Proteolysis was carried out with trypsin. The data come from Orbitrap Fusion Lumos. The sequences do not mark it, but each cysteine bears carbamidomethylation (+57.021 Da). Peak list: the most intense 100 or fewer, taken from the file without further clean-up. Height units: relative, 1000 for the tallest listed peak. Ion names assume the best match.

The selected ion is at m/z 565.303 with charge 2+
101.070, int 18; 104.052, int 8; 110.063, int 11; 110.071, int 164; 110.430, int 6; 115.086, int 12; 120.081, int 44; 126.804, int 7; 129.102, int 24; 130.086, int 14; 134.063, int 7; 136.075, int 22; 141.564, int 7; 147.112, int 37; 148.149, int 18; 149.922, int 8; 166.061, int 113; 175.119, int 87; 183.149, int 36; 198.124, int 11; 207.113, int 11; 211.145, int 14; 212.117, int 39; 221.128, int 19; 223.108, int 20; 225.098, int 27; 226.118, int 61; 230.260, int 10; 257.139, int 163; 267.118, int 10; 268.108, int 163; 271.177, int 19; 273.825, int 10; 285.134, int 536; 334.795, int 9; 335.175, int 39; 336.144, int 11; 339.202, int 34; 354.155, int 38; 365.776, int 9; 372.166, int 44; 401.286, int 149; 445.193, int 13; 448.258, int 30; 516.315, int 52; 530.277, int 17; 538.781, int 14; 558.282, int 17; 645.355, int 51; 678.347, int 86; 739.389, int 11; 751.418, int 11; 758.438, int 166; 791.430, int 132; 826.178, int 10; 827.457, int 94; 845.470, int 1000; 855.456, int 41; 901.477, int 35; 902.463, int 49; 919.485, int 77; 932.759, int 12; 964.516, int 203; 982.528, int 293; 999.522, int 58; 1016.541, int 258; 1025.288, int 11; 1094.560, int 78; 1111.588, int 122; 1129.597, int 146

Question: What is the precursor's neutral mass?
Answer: 1128.591 Da [(m/z − 1.00728) × 2].

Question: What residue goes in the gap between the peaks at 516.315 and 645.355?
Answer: Here the gap is 129.040, a match for glutamate (E) with its residue mass of 129.043.

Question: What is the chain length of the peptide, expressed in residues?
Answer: Its length is 9 residues.

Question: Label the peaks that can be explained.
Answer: 110.071 is imm. H, 120.081 is imm. F, 175.119 is y1, 225.098 is internal HS, 257.139 is a2, 271.177 is y2-NH3, 285.134 is b2, 354.155 is b3-H2O, 372.166 is b3, 401.286 is y3, 445.193 is internal SLED, 516.315 is y4, 645.355 is y5, 758.438 is y6, 827.457 is y7-H2O, 845.470 is y7, 964.516 is y8-H2O, 982.528 is y8, 1129.597 is precursor

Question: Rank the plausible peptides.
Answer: FHSLEDLIR
Confidence: 0.99